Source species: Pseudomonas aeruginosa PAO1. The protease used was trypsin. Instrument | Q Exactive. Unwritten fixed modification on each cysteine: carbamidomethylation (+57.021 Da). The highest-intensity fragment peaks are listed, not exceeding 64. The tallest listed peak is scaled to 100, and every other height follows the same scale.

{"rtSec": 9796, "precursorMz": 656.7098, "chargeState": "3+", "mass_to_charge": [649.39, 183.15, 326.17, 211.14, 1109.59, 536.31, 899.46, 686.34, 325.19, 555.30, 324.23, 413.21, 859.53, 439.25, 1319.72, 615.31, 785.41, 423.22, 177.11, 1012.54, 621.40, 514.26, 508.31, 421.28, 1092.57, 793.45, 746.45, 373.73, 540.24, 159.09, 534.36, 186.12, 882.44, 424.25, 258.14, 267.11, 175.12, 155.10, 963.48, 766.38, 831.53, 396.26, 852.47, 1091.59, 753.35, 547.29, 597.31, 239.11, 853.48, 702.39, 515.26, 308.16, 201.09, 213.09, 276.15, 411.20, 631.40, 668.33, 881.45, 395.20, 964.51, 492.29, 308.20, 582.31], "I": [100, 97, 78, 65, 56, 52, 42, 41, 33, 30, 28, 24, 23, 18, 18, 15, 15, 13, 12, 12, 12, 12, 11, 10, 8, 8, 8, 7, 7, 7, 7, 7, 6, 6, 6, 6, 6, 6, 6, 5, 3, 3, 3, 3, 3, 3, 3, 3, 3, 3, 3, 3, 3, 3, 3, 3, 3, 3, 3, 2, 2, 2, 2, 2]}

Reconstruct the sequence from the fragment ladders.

The neutral mass calculated from the precursor m/z 656.7098 and charge 3+ is 1967.108 Da.

y series | from C-terminus | start H2O + H+ (19.018):
y2 276.15: +257.13 = a gap, perhaps A + W, or E + K, or R + T
y3 413.21: +137.06 = H
y4 514.26: +101.05 = T
y5 615.31: +101.05 = T
y6 686.34: +71.03 = A
y7 785.41: +99.07 = V
y8 899.46: +114.05 = N
y9 1012.54: +113.08 = L/I
y10 1109.59: +97.05 = P
y12 1319.72: +210.13 = a gap, perhaps L/I + P
Gap between the last y ion and the whole peptide (MH+): 648.39 = residues not identified by this step

Beginning at a proton (1.007), read the b ions from the N-terminus:
b2 211.14: +210.13 = a gap, perhaps L/I + P
b3 326.17: +115.03 = D
b4 423.22: +97.05 = P
b5 536.31: +113.09 = L/I
b6 649.39: +113.08 = L/I
b7 746.45: +97.06 = P
b8 859.53: +113.08 = L/I

Partial sequence: {210.13}DPLLPLPLNVATTH{257.13}. Mass does not tell L from I, so L stands for either.

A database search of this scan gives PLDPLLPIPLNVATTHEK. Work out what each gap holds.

PL weighs 210.137, for the gap of 210.13.
EK weighs 257.138, for the gap of 257.13.
Whole peptide: calculated 1967.109 Da, measured 1967.108.

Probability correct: 0.99
Fragment ions: 276.15 is y2, 413.21 is y3, 514.26 is y4, 615.31 is y5, 308.16 is y5^2, 686.34 is y6, 785.41 is y7, 899.46 is y8, 1012.54 is y9, 1109.59 is y10, 555.30 is y10^2, 1319.72 is y12, 211.14 is b2, 326.17 is b3, 423.22 is b4, 536.31 is b5, 649.39 is b6, 746.45 is b7, 859.53 is b8, 258.14 is y2-H2O, 395.20 is y3-H2O, 668.33 is y6-H2O, 881.45 is y8-H2O, 882.44 is y8-NH3, 1091.59 is y10-H2O, 1092.57 is y10-NH3, 183.15 is a2, 508.31 is a5, 621.40 is a6, 831.53 is a8, 213.09 is internal DP, 239.11 is internal TH, 267.11 is internal HE, 308.20 is internal PIP, 324.23 is internal PLL, 325.19 is internal PLN, 411.20 is internal ATTH, 424.25 is internal PLNV, 439.25 is internal LDPL, 534.36 is internal PLLPI